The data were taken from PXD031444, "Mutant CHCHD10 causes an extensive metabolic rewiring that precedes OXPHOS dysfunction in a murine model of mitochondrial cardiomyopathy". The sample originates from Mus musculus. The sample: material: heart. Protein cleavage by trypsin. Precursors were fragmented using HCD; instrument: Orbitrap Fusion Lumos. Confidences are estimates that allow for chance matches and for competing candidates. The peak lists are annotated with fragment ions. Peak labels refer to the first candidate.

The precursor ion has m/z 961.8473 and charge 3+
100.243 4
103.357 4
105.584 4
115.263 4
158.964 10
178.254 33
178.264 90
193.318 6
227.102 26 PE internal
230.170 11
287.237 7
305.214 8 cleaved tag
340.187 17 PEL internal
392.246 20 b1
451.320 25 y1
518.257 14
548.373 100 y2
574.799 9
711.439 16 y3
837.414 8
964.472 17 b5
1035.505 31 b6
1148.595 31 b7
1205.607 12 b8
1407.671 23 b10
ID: [TMTpro]-SPW[Dioxidation]EQAIGSDPELLEALYPK[TMTpro], 0.35; none of these, 0.65
Measured neutral mass: 2882.520 Da